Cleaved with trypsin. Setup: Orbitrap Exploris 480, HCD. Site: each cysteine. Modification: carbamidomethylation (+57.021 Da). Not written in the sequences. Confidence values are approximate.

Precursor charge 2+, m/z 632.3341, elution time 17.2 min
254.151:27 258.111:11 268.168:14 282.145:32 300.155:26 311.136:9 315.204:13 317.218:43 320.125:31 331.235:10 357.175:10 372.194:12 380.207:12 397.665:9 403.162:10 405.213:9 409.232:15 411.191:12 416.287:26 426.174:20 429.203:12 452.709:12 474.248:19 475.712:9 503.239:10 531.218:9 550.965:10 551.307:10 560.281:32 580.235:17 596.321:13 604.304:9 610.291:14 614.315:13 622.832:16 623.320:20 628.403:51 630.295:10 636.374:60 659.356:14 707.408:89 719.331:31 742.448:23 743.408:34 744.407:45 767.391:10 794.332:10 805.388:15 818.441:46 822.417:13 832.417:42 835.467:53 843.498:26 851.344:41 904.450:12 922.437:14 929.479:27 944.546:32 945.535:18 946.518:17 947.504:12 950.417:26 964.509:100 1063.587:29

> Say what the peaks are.
317.218 y3; 416.287 y4; 636.374 y6; 707.408 y7; 835.467 y8; 964.509 y9; 1063.587 y10; 300.155 b3; 818.441 y8-NH3; 474.248 y9-NH3++; 282.145 b3-H2O; 411.191 b4-H2O; 258.111 internal-EQ; 357.175 internal-VEQ

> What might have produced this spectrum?
* EAVEQAGYVLGK - 99%

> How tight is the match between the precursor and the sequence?
The deviation from the calculated m/z of 632.3326 is +2.4 ppm.

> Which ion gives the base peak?
You are looking at y9 at m/z 964.509, which corresponds to the last 9 residues (EQAGYVLGK), charge 1+.

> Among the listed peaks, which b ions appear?
b3.

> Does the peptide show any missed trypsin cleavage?
No site was missed.